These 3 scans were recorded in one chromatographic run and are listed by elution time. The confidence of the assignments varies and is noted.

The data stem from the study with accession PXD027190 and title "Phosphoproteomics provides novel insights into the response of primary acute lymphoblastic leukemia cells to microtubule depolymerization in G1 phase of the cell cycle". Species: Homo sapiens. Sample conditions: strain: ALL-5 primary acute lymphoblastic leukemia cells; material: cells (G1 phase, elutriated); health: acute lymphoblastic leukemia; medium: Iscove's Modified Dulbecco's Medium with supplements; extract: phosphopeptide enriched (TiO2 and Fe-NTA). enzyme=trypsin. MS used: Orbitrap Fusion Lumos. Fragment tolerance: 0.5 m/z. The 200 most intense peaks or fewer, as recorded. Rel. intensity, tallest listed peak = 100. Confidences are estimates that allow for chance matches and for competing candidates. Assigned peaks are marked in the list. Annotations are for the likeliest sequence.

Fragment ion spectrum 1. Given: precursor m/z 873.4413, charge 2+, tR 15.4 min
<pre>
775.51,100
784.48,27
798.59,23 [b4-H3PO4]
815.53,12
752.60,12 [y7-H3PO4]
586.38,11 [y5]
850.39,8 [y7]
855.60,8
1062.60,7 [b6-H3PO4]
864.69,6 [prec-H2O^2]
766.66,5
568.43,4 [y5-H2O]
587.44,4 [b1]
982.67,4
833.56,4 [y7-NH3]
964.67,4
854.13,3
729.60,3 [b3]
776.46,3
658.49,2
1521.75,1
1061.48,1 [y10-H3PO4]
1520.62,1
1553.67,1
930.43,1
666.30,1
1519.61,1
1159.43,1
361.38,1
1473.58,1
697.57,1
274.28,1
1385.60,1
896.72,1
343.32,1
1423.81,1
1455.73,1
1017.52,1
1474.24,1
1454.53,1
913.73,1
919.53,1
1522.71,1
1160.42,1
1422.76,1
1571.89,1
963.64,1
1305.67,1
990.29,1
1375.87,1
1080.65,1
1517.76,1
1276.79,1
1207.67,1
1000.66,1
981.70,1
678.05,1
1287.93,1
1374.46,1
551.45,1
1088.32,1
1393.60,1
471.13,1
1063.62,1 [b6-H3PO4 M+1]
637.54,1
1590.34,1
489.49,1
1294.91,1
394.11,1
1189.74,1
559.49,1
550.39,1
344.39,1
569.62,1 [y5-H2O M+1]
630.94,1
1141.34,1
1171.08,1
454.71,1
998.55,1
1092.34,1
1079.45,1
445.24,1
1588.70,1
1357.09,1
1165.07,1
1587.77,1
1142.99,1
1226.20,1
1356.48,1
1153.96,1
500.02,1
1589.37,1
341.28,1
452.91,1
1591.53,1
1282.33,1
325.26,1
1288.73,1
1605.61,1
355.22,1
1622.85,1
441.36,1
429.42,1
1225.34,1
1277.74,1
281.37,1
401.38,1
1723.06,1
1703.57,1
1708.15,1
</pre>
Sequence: [TMT6plex]-K[TMT6plex]AAS[Phospho]PS[Phospho]PQSVR - moderate / [TMT6plex]-K[TMT6plex]AAS[Phospho]PSPQS[Phospho]VR - very low
The doubt is over which residue is modified.
Protein match: Serine/arginine repetitive matrix protein 1 (SRRM1, Q8IYB3)

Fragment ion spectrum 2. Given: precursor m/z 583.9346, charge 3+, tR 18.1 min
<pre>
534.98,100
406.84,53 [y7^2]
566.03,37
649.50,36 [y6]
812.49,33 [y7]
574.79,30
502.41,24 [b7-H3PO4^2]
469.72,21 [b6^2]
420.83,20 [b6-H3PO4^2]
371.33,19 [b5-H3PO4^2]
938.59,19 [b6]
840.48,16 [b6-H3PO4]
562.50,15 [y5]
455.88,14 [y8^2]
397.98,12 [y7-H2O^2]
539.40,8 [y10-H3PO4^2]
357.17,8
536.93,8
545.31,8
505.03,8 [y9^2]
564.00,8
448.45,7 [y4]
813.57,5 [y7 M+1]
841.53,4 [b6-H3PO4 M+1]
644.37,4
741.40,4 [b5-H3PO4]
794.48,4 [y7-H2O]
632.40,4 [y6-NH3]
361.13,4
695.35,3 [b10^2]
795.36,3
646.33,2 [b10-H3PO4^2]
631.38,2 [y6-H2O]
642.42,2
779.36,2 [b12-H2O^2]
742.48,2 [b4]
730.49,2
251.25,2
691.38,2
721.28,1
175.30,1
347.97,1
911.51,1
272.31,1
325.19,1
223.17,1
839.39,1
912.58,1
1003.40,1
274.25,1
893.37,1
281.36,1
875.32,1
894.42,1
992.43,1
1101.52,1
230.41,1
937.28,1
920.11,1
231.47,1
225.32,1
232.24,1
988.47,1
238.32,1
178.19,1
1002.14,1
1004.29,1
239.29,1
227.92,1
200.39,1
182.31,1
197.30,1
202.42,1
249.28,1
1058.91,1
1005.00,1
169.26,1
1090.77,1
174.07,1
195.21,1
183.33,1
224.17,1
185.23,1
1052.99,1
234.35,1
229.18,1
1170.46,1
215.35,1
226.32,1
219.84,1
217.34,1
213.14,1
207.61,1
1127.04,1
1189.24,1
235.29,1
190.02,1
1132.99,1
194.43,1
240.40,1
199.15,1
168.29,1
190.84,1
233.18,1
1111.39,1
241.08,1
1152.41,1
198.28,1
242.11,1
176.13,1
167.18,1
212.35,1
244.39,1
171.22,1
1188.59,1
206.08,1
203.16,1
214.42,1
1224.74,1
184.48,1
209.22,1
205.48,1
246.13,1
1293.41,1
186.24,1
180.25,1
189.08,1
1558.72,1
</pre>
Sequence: [TMT6plex]-SEES[Phospho]PVYSNSSVR - high
PTMs: a TMT 6/10/11-plex tag on the N-terminus and phosphorylation on S4
Calculated monoisotopic mass: 1748.7821 Da
Cleavages seen: 7 of 12
Protein match: Centromere protein C (CENPC, Q03188)

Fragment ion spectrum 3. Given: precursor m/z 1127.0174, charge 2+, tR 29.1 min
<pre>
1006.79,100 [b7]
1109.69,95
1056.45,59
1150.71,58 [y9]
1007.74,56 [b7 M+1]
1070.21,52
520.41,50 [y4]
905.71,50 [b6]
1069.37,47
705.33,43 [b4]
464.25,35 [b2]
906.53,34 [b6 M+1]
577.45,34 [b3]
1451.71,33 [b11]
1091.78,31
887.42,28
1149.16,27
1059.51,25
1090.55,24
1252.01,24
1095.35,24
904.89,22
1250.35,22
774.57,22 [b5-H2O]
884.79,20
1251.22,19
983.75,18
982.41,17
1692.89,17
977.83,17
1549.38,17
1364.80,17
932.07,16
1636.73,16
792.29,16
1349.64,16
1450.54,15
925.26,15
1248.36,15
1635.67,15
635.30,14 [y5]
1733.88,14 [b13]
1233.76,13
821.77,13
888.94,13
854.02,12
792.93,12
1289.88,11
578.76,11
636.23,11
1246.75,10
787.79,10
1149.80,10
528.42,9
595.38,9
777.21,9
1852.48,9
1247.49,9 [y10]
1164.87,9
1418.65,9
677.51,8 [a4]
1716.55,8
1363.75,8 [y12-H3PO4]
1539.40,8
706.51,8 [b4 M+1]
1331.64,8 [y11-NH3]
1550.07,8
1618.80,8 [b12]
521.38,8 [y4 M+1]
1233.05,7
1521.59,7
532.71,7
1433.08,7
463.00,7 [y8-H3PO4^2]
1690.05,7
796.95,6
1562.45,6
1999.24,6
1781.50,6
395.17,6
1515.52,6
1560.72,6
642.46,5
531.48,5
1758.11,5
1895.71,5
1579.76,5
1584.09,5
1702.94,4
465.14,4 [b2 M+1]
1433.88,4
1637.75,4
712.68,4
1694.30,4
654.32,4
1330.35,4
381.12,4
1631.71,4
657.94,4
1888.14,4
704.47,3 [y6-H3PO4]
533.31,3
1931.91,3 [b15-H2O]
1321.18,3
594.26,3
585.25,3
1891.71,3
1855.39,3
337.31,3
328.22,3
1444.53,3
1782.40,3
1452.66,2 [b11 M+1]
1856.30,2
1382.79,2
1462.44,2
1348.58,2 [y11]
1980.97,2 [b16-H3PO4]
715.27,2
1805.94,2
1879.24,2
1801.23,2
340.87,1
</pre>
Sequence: [TMT6plex]-AYLQSITPQGYS[Phospho]DSEER - very high
PTMs: a TMT 6/10/11-plex tag on the N-terminus and phosphorylation on S12
Calculated monoisotopic mass: 2252.0201 Da
Cleavages seen: 9 of 16
Protein match: Zinc finger E-box-binding homeobox 2 (ZEB2, O60315)